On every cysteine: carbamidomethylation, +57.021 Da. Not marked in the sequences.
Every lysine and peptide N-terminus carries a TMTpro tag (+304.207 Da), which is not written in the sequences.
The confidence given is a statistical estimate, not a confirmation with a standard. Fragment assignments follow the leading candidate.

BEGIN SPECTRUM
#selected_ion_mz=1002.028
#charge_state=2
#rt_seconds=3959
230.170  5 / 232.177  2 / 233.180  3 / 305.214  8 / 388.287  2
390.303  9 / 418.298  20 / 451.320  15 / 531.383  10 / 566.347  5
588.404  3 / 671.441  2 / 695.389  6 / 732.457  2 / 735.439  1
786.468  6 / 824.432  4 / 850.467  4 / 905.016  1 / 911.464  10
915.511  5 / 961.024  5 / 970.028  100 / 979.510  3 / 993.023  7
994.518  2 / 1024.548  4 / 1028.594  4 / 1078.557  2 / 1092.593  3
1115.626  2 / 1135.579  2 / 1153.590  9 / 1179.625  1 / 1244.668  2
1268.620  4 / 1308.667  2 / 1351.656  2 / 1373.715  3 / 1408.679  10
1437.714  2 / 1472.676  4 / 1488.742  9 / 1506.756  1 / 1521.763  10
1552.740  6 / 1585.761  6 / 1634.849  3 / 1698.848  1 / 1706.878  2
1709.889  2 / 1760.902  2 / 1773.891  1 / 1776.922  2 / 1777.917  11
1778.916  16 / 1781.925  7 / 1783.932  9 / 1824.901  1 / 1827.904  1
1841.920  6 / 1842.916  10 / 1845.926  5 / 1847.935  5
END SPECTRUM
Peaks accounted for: 451.320 [y1], 566.347 [y2], 695.389 [y3], 824.432 [y4], 911.464 [y5], 1024.548 [y6], 1153.590 [y7], 1268.620 [y8], 1472.676 [y10], 1585.761 [y11], 418.298 [b1], 531.383 [b2], 588.404 [b3], 735.439 [b4], 850.467 [b5], 979.510 [b6], 1092.593 [b7], 1179.625 [b8], 1308.667 [b9], 1437.714 [b10], 1552.740 [b11], 1135.579 [y7-H2O], 1351.656 [y9-CH4SO], 1408.679 [y10-CH4SO], 1521.763 [y11-CH4SO], 671.441 [b4-CH4SO], 786.468 [b5-CH4SO], 915.511 [b6-CH4SO], 1028.594 [b7-CH4SO], 1115.626 [b8-CH4SO], 1244.668 [b9-CH4SO], 1373.715 [b10-CH4SO], 1488.742 [b11-CH4SO], 390.303 [a1], 970.028 [precursor-CH4SO++], 993.023 [precursor-H2O++], 305.214 [cleaved tag]
Proposed sequence: ILGM[+15.9949]DELSEEDK (confident)
Modified residues: oxidation on M4
Theoretical neutral mass: 2002.0426 Da
Intensity explained: 73%
Cleavages seen: 11 of 11
From protein: ATP synthase F(1) complex catalytic subunit beta, mitochondrial (Atp5f1b, P56480)
Protein positions: 440-451
Measured neutral mass: 2002.041 Da

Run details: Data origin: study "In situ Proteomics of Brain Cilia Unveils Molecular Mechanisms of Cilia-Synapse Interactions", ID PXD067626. Sample: Mus musculus. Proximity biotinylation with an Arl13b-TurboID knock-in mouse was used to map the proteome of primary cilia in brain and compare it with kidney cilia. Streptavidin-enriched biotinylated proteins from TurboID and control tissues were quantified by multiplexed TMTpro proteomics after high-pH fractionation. Sample conditions: extract: streptavidin-enriched biotinylated proteins; fraction: fraction 2. Protein cleavage by trypsin. For these spectra the fragmentation method was HCD.